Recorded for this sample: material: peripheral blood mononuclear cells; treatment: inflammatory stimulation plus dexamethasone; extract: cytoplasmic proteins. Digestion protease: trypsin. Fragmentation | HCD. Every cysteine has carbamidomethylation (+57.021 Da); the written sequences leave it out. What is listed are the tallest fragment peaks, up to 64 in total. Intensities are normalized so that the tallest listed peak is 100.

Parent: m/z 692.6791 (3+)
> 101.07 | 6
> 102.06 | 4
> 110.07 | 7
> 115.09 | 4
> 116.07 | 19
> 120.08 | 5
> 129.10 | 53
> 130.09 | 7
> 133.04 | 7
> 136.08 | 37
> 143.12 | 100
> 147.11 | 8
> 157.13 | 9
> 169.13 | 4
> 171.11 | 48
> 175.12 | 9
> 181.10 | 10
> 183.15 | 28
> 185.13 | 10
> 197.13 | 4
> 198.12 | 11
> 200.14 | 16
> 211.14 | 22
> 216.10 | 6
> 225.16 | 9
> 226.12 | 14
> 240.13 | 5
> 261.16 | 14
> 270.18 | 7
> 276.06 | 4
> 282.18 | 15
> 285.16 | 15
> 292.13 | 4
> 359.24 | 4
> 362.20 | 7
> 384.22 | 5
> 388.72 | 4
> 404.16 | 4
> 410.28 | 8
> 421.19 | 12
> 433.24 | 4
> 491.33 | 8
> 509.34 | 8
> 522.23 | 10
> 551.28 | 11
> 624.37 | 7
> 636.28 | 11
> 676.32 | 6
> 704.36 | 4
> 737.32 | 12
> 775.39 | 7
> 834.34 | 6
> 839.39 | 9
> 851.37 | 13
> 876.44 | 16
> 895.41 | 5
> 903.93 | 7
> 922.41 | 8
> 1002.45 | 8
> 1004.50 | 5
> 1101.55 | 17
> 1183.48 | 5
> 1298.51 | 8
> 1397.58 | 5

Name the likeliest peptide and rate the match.
GIVPLAKVDCTANTNTCNK (99%)

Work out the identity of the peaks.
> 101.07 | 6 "none"
> 102.06 | 4 "none"
> 110.07 | 7 "none"
> 115.09 | 4 "none"
> 116.07 | 19 "none"
> 120.08 | 5 "none"
> 129.10 | 53 "y1-H2O"
> 130.09 | 7 "y1-NH3"
> 133.04 | 7 "immonium C(cam)"
> 136.08 | 37 "none"
> 143.12 | 100 "a2"
> 147.11 | 8 "y1"
> 157.13 | 9 "none"
> 169.13 | 4 "none"
> 171.11 | 48 "b2"
> 175.12 | 9 "none"
> 181.10 | 10 "none"
> 183.15 | 28 "none"
> 185.13 | 10 "none"
> 197.13 | 4 "none"
> 198.12 | 11 "none"
> 200.14 | 16 "none"
> 211.14 | 22 "none"
> 216.10 | 6 "none"
> 225.16 | 9 "none"
> 226.12 | 14 "none"
> 240.13 | 5 "none"
> 261.16 | 14 "y2"
> 270.18 | 7 "b3"
> 276.06 | 4 "none"
> 282.18 | 15 "int(PLA)"
> 285.16 | 15 "none"
> 292.13 | 4 "none"
> 359.24 | 4 "none"
> 362.20 | 7 "none"
> 384.22 | 5 "none"
> 388.72 | 4 "none"
> 404.16 | 4 "y3-NH3"
> 410.28 | 8 "int(PLAK)"
> 421.19 | 12 "y3"
> 433.24 | 4 "none"
> 491.33 | 8 "none"
> 509.34 | 8 "int(PLAKV)"
> 522.23 | 10 "y4"
> 551.28 | 11 "none"
> 624.37 | 7 "int(PLAKVD)"
> 636.28 | 11 "y5"
> 676.32 | 6 "none"
> 704.36 | 4 "none"
> 737.32 | 12 "y6"
> 775.39 | 7 "none"
> 834.34 | 6 "y7-NH3"
> 839.39 | 9 "none"
> 851.37 | 13 "y7"
> 876.44 | 16 "none"
> 895.41 | 5 "y16-NH3²⁺"
> 903.93 | 7 "y16²⁺"
> 922.41 | 8 "y8"
> 1002.45 | 8 "none"
> 1004.50 | 5 "none"
> 1101.55 | 17 "none"
> 1183.48 | 5 "y10"
> 1298.51 | 8 "y11"
> 1397.58 | 5 "y12"

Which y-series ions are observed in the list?
y1, y2, y3, y4, y5, y6, y7, y8, y10, y11, y12 and y16.

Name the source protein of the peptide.
Protein disulfide-isomerase A3 (PDIA3, P30101), residues 76 to 94.

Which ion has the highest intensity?
The ion a2 accounts for m/z 143.12: the first 2 residues (GI), charge 1+, minus CO.

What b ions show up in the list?
b2 and b3.